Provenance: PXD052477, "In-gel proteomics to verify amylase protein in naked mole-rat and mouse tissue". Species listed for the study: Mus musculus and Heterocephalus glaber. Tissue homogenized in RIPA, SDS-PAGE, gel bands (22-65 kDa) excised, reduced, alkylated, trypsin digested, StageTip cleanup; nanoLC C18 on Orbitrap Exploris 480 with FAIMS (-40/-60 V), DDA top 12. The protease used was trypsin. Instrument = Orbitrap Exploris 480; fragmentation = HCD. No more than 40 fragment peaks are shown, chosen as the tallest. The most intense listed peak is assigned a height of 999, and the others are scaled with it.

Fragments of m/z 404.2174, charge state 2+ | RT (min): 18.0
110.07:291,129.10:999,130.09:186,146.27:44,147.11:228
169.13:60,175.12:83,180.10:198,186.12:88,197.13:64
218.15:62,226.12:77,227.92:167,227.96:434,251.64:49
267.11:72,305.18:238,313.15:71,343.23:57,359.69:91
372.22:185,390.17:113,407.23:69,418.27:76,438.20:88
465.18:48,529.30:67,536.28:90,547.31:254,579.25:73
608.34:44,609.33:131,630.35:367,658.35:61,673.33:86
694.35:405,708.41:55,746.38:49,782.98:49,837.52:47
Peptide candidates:
1) IM[Oxidation]ELSAK, probability 99%
Error: -0.7 ppm | Matched intensity: 55% | Bond coverage: 6 of 6 | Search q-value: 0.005 | Species: Heterocephalus glaber
Assignments:
110.07:291 ?,129.10:999 y1-H2O,130.09:186 y1-NH3,146.27:44 ?,147.11:228 y1
169.13:60 ?,175.12:83 ?,180.10:198 ?,186.12:88 ?,197.13:64 b2-CH4SO
218.15:62 y2,226.12:77 ?,227.92:167 ?,227.96:434 ?,251.64:49 ?
267.11:72 ?,305.18:238 y3,313.15:71 ?,343.23:57 ?,359.69:91 ?
372.22:185 precursor-CH4SO²⁺,390.17:113 b3,407.23:69 ?,418.27:76 y4,438.20:88 ?
465.18:48 ?,529.30:67 y5-H2O,536.28:90 ?,547.31:254 y5,579.25:73 ?
608.34:44 ?,609.33:131 ?,630.35:367 y6-CH4SO,658.35:61 ?,673.33:86 ?
694.35:405 y6,708.41:55 ?,746.38:49 ?,782.98:49 ?,837.52:47 ?